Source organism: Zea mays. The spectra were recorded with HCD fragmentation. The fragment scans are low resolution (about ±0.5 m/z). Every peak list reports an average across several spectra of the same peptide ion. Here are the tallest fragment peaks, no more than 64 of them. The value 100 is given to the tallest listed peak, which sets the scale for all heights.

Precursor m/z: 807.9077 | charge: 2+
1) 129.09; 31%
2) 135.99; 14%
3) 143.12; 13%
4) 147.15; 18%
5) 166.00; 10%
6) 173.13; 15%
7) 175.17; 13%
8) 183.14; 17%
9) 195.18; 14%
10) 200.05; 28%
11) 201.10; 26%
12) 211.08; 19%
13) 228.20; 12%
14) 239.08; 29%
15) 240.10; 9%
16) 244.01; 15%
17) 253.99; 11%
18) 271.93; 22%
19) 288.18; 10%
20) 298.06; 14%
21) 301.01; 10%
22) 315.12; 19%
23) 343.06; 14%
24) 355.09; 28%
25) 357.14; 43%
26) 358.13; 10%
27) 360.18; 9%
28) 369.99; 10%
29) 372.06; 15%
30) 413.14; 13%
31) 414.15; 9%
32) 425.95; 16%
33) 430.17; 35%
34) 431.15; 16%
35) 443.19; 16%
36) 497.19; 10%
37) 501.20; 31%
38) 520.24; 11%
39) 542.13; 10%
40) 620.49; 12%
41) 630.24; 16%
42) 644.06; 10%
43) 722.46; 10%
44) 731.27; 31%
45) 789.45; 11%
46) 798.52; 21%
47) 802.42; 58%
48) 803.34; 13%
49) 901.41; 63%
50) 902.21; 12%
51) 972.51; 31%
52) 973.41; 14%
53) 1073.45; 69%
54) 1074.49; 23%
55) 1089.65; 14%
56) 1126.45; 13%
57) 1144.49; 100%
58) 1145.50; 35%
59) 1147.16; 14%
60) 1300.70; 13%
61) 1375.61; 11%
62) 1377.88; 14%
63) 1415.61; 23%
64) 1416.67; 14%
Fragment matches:
- 175.17: y1
- 430.17: y4
- 501.20: y5
- 630.24: y6
- 731.27: y7
- 802.42: y8
- 901.41: y9
- 972.51: y10
- 1073.45: y11
- 1144.49: y12
- 1300.70: y14
- 1415.61: y15
- 200.05: b2
- 372.06: b4
- 542.13: b6
- 413.14: y4-17
- 183.14: b2-17
- 298.06: b3-17
- 355.09: b4-17
- 443.19: a5
- 315.12: b3 or y3-18
- 803.34: y8 isotope
- 902.21: y9 isotope
- 973.41: y10 isotope
- 1074.49: y11 isotope
- 1145.50: y12 isotope
- 1416.67: y15 isotope
Candidates:
* AQDGVATAVATEAPASR (confidence 99%)
Chemical formula: C66H111N21O26
Calculated monoisotopic mass: 1613.8009 Da
Explained intensity: 58%
Species: Zea mays
Order not shown by the fragments: A1-Q2, P14-S16